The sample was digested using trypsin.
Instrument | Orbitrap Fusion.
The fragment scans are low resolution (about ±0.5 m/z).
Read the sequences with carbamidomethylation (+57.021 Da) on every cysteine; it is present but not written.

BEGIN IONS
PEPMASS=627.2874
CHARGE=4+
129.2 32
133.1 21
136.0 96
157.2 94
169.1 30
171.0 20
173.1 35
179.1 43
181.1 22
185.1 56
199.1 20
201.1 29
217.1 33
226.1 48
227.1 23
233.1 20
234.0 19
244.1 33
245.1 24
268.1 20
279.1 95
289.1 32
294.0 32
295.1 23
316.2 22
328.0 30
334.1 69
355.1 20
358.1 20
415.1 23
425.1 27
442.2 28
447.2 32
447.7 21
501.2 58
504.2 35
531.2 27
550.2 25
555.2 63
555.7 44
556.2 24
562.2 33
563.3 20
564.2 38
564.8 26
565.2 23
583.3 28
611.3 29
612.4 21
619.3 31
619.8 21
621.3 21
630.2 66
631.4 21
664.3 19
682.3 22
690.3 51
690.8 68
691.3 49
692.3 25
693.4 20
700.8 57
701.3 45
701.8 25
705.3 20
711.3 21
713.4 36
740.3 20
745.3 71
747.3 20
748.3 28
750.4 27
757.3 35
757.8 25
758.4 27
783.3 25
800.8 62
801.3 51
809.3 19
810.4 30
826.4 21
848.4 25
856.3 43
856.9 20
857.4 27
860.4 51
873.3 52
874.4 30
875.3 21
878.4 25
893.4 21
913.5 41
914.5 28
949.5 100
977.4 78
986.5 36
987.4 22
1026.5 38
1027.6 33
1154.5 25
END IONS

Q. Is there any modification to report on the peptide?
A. No, none.

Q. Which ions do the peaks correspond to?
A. 501.2 y3 +YYR, 630.2 y4 +E, 745.3 y5 +D, 873.3 y6 +K, 986.5 y7 +L, 700.8 y10^2 +YNH, 757.3 y11^2 +I, 800.8 y12^2 +S, 244.1 b2 +EN, 531.2 b5-H2O, 136.0 Imm-Y, 631.4 y4 isotope, 874.4 y6 isotope, 987.4 y7 isotope

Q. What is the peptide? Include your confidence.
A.
- ENFSANDQSIYNHLKDEYYR - almost certain